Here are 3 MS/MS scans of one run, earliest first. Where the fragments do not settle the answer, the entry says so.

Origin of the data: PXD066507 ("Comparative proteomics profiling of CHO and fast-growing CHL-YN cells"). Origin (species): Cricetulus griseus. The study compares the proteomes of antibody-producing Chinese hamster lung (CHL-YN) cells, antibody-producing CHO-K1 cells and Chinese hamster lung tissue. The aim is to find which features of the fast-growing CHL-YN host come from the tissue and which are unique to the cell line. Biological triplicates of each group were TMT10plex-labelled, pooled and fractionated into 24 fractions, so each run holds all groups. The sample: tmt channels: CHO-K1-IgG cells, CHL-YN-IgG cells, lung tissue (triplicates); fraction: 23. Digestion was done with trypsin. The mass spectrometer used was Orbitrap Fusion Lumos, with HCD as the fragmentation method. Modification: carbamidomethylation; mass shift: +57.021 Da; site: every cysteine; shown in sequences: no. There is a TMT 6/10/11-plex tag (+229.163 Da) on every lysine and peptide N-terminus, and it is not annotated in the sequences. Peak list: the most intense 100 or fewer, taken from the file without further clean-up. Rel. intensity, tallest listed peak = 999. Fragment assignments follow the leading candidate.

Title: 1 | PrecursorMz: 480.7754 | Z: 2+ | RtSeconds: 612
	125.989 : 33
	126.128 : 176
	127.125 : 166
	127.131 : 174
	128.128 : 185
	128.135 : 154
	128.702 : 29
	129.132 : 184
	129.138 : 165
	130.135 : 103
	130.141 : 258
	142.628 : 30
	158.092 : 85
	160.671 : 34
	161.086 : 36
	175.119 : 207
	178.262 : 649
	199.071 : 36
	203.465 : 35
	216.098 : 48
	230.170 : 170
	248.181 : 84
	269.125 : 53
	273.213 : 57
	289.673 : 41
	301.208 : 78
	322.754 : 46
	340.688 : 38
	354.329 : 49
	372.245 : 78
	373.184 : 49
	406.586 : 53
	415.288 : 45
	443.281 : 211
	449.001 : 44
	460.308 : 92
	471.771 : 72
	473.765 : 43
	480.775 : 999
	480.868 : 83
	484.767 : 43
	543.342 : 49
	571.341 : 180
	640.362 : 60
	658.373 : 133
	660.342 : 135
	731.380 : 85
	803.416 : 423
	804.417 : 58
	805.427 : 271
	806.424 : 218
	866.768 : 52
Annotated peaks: 175.119 -> y1 +R, 660.342 -> y6, 301.208 -> b1 +A, 372.245 -> b2 +A, 443.281 -> b3 +A, 571.341 -> b4 +Q, 658.373 -> b5 +S, 158.092 -> y1-NH3, 373.184 -> y3-NH3, 640.362 -> b5-H2O, 273.213 -> a1, 415.288 -> a3, 543.342 -> a4, 471.771 -> precursor-H2O 2+, 480.775 -> precursor 2+, 230.170 -> cleaved tag, 126.128 -> reporter, 127.125 -> reporter, 127.131 -> reporter, 128.128 -> reporter, 128.135 -> reporter, 129.132 -> reporter, 129.138 -> reporter, 130.135 -> reporter, 130.141 -> reporter
Candidate peptides:
  AAAQSQR (prob. 85%)
  other (prob. 15%)

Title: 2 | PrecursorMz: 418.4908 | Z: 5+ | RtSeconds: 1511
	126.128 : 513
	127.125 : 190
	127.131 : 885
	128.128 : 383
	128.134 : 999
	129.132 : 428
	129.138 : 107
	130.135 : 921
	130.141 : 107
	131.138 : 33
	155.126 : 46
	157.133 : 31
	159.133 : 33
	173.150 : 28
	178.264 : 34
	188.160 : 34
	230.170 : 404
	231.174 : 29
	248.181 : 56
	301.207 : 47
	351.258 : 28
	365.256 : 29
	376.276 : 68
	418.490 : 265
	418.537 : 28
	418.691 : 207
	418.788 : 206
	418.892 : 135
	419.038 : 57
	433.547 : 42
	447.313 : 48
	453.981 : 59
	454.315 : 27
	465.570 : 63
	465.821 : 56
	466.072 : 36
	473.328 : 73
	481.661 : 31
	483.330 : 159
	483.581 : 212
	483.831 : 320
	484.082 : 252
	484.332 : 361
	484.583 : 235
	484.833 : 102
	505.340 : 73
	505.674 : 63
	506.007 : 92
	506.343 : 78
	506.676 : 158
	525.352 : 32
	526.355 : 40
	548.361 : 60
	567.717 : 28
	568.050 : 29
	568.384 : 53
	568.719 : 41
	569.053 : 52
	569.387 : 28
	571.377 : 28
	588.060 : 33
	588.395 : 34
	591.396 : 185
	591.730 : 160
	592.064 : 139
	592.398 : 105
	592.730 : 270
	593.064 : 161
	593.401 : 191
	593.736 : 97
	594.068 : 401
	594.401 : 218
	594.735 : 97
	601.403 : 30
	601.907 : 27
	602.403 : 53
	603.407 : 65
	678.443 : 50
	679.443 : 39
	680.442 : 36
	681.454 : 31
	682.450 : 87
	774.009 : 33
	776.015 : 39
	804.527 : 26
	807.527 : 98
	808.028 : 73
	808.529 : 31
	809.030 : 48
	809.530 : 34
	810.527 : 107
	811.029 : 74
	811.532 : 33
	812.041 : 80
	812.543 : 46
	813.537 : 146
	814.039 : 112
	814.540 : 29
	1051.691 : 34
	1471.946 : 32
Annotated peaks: 376.276 -> y1 +K, 447.313 -> y2 +A, 548.361 -> y3 +T, 453.981 -> y6 3+ +PKK, 301.207 -> b1 +A, 365.256 -> b3 2+ +AK, 418.490 -> precursor 5+, 230.170 -> cleaved tag, 126.128 -> reporter, 127.125 -> reporter, 127.131 -> reporter, 128.128 -> reporter, 128.134 -> reporter, 129.132 -> reporter, 129.138 -> reporter, 130.135 -> reporter, 130.141 -> reporter, 131.138 -> reporter, 231.174 -> cleaved tag isotope, 418.691 -> precursor 5+ isotope, 418.892 -> precursor 5+ 2nd isotope, 454.315 -> y6 3+ isotope
Candidate peptides:
  AAKPKKTAK (prob. 90%)

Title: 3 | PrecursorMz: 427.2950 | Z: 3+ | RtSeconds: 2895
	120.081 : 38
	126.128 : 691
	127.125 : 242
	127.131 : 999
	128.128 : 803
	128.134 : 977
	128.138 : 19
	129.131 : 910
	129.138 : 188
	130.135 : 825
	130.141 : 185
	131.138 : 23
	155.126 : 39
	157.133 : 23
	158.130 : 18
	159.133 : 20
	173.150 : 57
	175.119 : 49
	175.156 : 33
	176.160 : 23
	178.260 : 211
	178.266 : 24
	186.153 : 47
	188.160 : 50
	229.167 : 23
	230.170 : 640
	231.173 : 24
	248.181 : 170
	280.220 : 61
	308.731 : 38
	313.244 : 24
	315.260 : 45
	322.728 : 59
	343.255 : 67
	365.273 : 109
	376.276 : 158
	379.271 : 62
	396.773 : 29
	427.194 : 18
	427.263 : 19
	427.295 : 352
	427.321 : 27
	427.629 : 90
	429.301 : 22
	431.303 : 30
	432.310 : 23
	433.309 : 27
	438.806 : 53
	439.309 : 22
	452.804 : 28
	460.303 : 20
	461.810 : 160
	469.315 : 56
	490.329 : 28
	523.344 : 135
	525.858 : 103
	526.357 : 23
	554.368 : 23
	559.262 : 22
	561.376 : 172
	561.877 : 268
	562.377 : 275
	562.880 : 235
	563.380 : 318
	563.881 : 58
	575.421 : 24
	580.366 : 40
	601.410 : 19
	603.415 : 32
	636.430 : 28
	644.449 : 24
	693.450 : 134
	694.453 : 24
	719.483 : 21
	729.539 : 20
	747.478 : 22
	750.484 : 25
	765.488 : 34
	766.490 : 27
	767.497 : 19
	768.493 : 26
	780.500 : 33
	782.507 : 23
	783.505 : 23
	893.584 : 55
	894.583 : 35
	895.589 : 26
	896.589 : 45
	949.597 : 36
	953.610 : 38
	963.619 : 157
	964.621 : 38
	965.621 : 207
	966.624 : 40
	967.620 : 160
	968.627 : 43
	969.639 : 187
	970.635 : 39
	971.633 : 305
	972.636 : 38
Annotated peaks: nothing assigned
Candidate peptides: no peptide assigned